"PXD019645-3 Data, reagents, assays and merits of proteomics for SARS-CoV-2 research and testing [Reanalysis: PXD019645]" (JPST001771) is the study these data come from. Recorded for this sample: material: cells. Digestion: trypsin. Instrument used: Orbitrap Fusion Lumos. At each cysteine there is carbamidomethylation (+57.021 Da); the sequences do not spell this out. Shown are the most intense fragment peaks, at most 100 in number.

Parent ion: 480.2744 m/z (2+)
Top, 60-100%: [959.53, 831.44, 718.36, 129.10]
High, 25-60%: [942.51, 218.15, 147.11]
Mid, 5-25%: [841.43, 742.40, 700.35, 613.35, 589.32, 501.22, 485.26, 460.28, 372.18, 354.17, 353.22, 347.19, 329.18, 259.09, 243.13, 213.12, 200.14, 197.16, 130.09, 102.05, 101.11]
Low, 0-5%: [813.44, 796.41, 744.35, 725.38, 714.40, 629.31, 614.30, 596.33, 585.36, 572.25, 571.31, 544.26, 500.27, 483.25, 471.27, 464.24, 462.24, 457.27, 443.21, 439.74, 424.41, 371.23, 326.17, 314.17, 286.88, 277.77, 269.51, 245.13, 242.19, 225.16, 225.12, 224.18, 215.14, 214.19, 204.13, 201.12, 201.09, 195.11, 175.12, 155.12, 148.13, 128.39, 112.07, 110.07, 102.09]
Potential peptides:
* KLEEIEAK | 0.99
PTMs: none
Elemental formula: C42H74N10O15
Precursor mass error: +0.8 ppm
Explained intensity: 77%
Neutral mass: 958.534 Da
Residues the ladder does not order: none
Ions assigned: 147.11 [y1], 218.15 [y2], 347.19 [y3], 460.28 [y4], 589.32 [y5], 718.36 [y6], 831.44 [y7], 242.19 [b2], 371.23 [b3], 500.27 [b4], 613.35 [b5], 742.40 [b6], 813.44 [b7], 129.10 [y1-H2O], 130.09 [y1-NH3], 200.14 [y2-H2O], 201.12 [y2-NH3], 329.18 [y3-H2O], 571.31 [y5-H2O], 700.35 [y6-H2O], 224.18 [b2-H2O], 225.16 [b2-NH3], 353.22 [b3-H2O], 596.33 [b5-NH3], 725.38 [b6-NH3], 796.41 [b7-NH3], 101.11 [a1], 214.19 [a2], 585.36 [a5], 714.40 [a6], 471.27 [parent-H2O++], 201.09 [internal EA], 215.14 [internal LE-CO], 225.12 [internal LE-H2O], 243.13 [internal LE], 259.09 [internal EE], 314.17 [internal IEA], 354.17 [internal LEE-H2O], 372.18 [internal LEE], 443.21 [internal EIEA], 485.26 [internal LEEI], 501.22 [internal EEIE], 102.05 [Imm-E]